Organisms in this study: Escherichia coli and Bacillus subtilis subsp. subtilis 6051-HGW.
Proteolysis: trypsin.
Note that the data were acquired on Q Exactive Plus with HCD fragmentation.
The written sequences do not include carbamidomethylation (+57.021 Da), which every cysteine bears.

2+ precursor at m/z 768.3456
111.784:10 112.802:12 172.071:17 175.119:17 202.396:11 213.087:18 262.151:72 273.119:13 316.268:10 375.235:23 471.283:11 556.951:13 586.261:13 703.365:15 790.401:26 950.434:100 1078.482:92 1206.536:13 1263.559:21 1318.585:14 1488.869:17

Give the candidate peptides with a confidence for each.
GNTGQQCSAQEISR
Confidence in the match: 0.99

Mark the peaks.
b2 172.071; y1 175.119; y2 262.151; b3 273.119; y3 375.235; b6 586.261; y6 703.365; y7 790.401; y8 950.434; y9 1078.482; y10 1206.536; y11 1263.559

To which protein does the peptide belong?
Mating pair stabilization protein TraN (traN, P24082, Escherichia coli), residues 126 to 139.

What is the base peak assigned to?
At m/z 950.434: y8, corresponding to the last 8 residues (CSAQEISR), charge 1+.

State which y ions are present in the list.
y1, y2, y3, y6, y7, y8, y9, y10 and y11.